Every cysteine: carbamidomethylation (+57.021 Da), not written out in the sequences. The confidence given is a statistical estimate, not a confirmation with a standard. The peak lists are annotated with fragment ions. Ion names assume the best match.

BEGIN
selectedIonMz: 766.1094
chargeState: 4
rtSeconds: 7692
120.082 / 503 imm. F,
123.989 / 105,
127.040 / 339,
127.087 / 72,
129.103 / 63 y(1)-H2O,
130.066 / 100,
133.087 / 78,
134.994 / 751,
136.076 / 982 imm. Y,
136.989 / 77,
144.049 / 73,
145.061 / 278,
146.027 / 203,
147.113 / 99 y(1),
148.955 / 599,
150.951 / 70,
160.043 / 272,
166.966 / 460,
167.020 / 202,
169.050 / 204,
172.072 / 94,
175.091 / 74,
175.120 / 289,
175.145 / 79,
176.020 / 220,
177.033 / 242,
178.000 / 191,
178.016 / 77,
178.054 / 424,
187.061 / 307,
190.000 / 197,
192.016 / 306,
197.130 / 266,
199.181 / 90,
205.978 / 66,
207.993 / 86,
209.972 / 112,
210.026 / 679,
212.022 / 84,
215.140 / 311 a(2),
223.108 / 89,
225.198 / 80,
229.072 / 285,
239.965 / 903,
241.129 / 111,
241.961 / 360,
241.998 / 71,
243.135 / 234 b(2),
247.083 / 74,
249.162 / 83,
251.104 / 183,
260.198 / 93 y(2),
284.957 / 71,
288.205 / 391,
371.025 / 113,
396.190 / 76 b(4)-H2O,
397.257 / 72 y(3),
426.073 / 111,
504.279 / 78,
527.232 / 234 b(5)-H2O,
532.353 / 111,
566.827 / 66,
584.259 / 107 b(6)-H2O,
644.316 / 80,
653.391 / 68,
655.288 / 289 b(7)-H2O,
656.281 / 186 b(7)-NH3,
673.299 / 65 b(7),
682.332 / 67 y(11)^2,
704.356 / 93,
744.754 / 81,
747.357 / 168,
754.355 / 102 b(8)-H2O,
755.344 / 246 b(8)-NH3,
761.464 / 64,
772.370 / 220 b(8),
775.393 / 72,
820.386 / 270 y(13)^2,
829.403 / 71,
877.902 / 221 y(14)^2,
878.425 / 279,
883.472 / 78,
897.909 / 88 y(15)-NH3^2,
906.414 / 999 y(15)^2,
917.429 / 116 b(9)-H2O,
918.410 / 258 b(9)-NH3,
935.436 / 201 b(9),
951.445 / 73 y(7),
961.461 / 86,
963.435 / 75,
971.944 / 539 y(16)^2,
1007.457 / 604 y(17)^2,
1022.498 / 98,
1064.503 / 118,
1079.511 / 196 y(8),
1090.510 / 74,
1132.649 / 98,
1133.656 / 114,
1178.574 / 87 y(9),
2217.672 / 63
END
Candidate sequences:
1. ELGNMGAVYIAMGDFENAVQCHEQHLK | near certain
Mods: only the fixed ones
Monoisotopic mass: 3060.3892 Da
Bonds covered: 16 of 26
Taxon: Homo sapiens
Measured neutral mass: 3060.408 Da

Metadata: Source organism: Homo sapiens. Affinity purification of tagged Nematostella GW182 constructs (full length, CED domain, CED tryptophan-to-alanine mutant, CED deletion, DNAJ fragment) or GST from HEK293 cell lysates, followed by LC-MS/MS on a Q Exactive. The peptides result from digestion with trypsin. Precursor fragmentation: HCD.